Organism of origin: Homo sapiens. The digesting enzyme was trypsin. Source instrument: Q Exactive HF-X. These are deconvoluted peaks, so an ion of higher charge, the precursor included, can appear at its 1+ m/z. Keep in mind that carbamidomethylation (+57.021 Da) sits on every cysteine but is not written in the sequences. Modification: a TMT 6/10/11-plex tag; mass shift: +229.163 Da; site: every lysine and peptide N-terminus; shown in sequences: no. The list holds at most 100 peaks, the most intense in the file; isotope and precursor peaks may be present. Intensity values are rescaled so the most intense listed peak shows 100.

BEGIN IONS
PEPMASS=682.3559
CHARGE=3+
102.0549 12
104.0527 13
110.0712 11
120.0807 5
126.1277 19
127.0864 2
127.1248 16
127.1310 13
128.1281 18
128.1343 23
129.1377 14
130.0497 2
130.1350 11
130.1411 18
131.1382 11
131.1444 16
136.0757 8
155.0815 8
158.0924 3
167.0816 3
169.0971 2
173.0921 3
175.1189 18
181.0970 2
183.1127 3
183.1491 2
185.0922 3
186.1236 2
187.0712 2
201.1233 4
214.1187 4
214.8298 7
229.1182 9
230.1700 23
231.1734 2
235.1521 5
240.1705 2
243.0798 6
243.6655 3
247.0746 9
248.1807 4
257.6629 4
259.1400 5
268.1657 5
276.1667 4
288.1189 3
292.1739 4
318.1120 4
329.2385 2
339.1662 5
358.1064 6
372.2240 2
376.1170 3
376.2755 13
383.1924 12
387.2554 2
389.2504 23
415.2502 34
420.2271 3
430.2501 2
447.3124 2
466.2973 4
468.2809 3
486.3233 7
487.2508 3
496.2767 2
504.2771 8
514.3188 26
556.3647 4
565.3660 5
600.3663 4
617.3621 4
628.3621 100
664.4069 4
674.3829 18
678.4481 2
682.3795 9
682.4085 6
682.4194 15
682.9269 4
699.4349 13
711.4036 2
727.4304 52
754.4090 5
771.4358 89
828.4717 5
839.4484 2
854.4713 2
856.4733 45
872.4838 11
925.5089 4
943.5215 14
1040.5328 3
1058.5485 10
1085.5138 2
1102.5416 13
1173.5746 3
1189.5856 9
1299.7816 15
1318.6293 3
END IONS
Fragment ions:
ion	m/z
y1 +R	175.1189
y2 +T	276.1667
y3 +L	389.2504
y4 +D	504.2771
y5 +I	617.3621
y6 +G	674.3829
y7 +P	771.4358
y8 +T	872.4838
y9 +A	943.5215
y10 +D	1058.5485
y11 +M	1189.5856
y12 +E	1318.6293
b2 +GQ	415.2502
b3 +V	514.3188
b4 +N	628.3621
b5 +V	727.4304
b6 +E	856.4733
b8 +MD	1102.5416
b9 +A	1173.5746
y1-NH3	158.0924
y2-NH3	259.1400
y3-NH3	372.2240
y3-H2O++	186.1236
y4-NH3	487.2508
y7-NH3	754.4090
y8-H2O	854.4713
y9-H2O	925.5089
y10-H2O	1040.5328
b6-NH3	839.4484
b8-NH3	1085.5138
a2	387.2554
a3	486.3233
a4	600.3663
a5	699.4349
internal-PG-CO	127.0864
internal-PG	155.0815
internal-AT	173.0921
internal-DA	187.0712
internal-VE-CO	201.1233
internal-VN	214.1187
internal-VE	229.1182
internal-MD	247.0746
internal-PGI	268.1657
internal-DAT	288.1189
internal-MDA	318.1120
internal-EMD-H2O	358.1064
internal-EMD	376.1170
internal-PGID	383.1924
internal-PGIDL	496.2767
E immonium	102.0549
M immonium	104.0527
whole tag	230.1700
reporter	126.1277
reporter	127.1248
reporter	127.1310
reporter	128.1281
reporter	128.1343
reporter	129.1377
reporter	130.1350
reporter	130.1411
reporter	131.1382
reporter	131.1444
whole tag M+1	231.1734
Possible peptides:
1. GQVNVEMDATPGIDLTR	0.99
Calculated mass: 2044.0462 Da
Precursor mass error: -0.2 ppm
Share of listed intensity explained: 82%
Cleavages seen: 15 of 16
Taxon: Homo sapiens
Observed mass: 2044.046 Da
Specificity: one end was not made by the enzyme